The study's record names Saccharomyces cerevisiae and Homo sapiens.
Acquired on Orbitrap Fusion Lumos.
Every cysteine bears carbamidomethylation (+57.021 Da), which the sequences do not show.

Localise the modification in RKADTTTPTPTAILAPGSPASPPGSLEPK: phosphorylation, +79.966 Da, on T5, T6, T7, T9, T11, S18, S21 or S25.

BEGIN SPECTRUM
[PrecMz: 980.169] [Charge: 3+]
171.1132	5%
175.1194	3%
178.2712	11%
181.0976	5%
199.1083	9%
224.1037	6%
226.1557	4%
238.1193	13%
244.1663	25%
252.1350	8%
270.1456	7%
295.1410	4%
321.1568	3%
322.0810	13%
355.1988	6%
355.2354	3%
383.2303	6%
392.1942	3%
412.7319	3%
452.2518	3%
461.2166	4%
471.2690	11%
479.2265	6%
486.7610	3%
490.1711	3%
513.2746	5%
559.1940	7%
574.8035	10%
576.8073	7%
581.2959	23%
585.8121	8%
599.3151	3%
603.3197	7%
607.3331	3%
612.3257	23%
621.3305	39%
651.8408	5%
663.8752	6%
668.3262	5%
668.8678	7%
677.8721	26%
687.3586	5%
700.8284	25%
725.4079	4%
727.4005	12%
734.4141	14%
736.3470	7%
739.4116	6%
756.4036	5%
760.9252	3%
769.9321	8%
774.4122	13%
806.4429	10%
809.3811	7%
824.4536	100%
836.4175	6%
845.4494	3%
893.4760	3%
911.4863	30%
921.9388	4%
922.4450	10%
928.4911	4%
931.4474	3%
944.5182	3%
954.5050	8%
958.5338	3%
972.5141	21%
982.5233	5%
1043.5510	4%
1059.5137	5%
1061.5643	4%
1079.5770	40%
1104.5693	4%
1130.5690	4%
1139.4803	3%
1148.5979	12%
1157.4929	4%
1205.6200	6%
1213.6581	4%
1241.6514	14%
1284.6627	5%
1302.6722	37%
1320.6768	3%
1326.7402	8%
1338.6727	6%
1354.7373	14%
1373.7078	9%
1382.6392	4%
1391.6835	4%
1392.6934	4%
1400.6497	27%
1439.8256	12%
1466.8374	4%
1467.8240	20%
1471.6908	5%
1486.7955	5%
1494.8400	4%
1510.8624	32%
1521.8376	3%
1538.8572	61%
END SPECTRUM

The modification is assigned to S18: RKADTTTPTPTAILAPGS[+79.9663]PASPPGSLEPK. y9 at 911.4863, y10 at 982.5233 and y11 at 1079.5770 will fit S18 but will not fit S21. For b12++ at 621.3305, y14 at 1400.6497 and b15 at 1538.8572, S18 gives a match and placement on T11 gives none. Putting the modification on S18 matches y8 at 824.4536, y9 at 911.4863 and y11 at 1079.5770; putting it on S25 does not.

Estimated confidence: very high
Fragment assignments:
171.1132 → internal TP-CO
181.0976 → internal TP-H2O
199.1083 → internal TP
226.1557 → y2-H2O
244.1663 → y2
252.1350 → internal PPG
270.1456 → internal PTA
322.0810 → internal PGS[+79.9663]
355.1988 → y3-H2O
383.2303 → internal PTAI
412.7319 → y8++
452.2518 → internal PPGSL
471.2690 → b4
486.7610 → b9++
490.1711 → internal PGS[+79.9663]PA
574.8035 → y12-H3PO4++
576.8073 → b11-H2O++
581.2959 → internal PPGSLE
585.8121 → b11++
603.3197 → y13-H3PO4++
621.3305 → b12++
651.8408 → y14-H3PO4++
668.8678 → b13-H2O++
677.8721 → b13++
687.3586 → y15-H3PO4++
700.8284 → y14++
725.4079 → b14-H2O++
727.4005 → y7
734.4141 → b14++
736.3470 → y15++
756.4036 → b7-H2O
760.9252 → b15-H2O++
769.9321 → b15++
774.4122 → b7
806.4429 → y8-H2O
824.4536 → y8
893.4760 → y9-H2O
911.4863 → y9
944.5182 → a9
954.5050 → b9-H2O
972.5141 → b9
982.5233 → y10
1061.5643 → y11-H2O
1079.5770 → y11
1148.5979 → y12-H3PO4
1205.6200 → y13-H3PO4
1213.6581 → a12
1241.6514 → b12
1302.6722 → y14-H3PO4
1326.7402 → a13
1354.7373 → b13
1373.7078 → y15-H3PO4
1382.6392 → y14-H2O
1400.6497 → y14
1439.8256 → a14
1467.8240 → b14
1471.6908 → y15
1486.7955 → y16-H3PO4
1510.8624 → a15
1521.8376 → b15-NH3
1538.8572 → b15